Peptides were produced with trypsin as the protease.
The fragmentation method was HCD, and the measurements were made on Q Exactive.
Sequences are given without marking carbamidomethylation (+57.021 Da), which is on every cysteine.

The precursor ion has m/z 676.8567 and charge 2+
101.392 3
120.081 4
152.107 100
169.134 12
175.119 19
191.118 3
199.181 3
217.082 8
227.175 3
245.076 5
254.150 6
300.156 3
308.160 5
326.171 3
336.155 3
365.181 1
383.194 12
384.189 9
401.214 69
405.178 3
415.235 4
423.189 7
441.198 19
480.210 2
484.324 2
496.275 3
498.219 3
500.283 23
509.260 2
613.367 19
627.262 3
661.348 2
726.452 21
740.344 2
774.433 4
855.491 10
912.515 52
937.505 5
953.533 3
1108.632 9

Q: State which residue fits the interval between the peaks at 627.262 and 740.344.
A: Peak-to-peak difference 113.082; matches leucine or isoleucine (L/I), residue mass 113.084.

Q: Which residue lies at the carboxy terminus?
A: Arginine (R)

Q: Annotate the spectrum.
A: {"y(1)": 175.119, "int(LL-CO)": 199.181, "a(2)": 217.082, "int(LL)": 227.175, "b(2)": 245.076, "int(K[Crotonyl]G)": 254.150, "int(GEL)": 300.156, "int(EK[Crotonyl]-H2O)": 308.160, "int(EK[Crotonyl])": 326.171, "int(EK[Crotonyl]G-H2O)": 365.181, "int(EK[Crotonyl]G)": 383.194, "y(3)-NH3": 384.189, "y(3)": 401.214, "b(3)-H2O": 423.189, "b(3)": 441.198, "b(4)-H2O": 480.210, "int(K[Crotonyl]GEL)": 496.275, "b(4)": 498.219, "y(4)": 500.283, "y(5)": 613.367, "b(5)": 627.262, "y(6)": 726.452, "b(6)": 740.344, "y(7)": 855.491, "y(8)": 912.515, "y(9)": 1108.632}

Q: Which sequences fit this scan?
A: DEK[Crotonyl]GELLVPER (99%)

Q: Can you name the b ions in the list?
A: b2, b3, b4, b5 and b6.

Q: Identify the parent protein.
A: Type II NADH:quinone oxidoreductase (ndh, P00393), residues 101 to 111.